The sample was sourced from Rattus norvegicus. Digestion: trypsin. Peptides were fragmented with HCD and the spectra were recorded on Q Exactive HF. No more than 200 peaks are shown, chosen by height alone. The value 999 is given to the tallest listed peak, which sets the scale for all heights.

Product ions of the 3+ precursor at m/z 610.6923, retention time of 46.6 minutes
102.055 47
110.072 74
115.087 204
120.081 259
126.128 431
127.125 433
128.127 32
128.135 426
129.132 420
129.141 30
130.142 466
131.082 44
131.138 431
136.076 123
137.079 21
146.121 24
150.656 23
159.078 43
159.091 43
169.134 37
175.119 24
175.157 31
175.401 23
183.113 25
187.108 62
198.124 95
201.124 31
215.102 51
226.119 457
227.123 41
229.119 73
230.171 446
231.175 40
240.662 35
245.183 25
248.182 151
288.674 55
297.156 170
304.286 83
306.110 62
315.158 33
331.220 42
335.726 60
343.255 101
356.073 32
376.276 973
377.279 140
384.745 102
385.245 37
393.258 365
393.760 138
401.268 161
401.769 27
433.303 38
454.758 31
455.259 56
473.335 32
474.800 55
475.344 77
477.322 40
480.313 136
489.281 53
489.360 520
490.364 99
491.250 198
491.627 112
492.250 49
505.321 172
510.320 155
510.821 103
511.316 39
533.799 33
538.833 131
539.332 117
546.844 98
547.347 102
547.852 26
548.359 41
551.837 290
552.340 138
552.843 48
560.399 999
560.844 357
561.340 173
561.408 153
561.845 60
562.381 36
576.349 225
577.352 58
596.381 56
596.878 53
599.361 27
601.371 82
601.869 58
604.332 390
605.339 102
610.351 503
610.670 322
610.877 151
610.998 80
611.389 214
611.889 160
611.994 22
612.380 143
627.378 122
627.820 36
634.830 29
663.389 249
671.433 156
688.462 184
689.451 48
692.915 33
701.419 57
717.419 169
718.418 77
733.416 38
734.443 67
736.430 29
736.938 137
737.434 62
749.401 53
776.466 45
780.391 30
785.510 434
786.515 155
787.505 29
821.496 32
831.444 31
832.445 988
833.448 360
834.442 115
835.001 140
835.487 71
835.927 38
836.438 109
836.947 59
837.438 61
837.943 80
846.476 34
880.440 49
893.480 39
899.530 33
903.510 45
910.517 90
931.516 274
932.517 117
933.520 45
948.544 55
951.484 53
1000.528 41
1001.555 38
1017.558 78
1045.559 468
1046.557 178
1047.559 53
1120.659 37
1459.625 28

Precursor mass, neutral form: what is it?
(m/z − 1.00728) × 3 = 1829.055 Da.

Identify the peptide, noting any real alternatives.
[TMT6plex]-TC[Carbamidomethyl]ILDVNPQALK[TMT6plex] (confidence 0.99)

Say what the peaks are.
560.399  y3
832.445  b5
376.276  y1
489.360  y2
1045.559  b7
130.142  reporter ion
226.119  internal PQ
230.171  whole tag
785.510  y5
127.125  reporter ion
131.138  reporter ion
126.128  reporter ion
128.135  reporter ion
129.132  reporter ion
604.332  b3
393.258  y5(2+)
833.448  b5+i
931.516  b6
491.250  b2
688.462  y4
1046.557  b7+i
297.156  internal PQA
717.419  b4
671.433  y4-17
786.515  y5+i
377.279  y1+i
393.760  y5(2+)+i
932.517  b6+i
605.339  b3+i
384.745  y5-17(2+)
490.364  y2+i
198.124  internal PQ-28
1017.558  a7
718.418  b4+i
229.119  internal LD
187.108  internal DV-28
1047.559  b7+2i
215.102  internal DV
492.250  b2+i
933.520  b6+2i
331.220  b1
227.123  internal PQ+i
231.175  whole tag+i
385.245  y5-17(2+)+i
128.127  reporter ion
201.124  internal LD-28
129.141  reporter ion
245.183  y2(2+)

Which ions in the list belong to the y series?
y1, y2, y3, y4 and y5.

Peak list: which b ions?
b1, b2, b3, b4, b5, b6 and b7.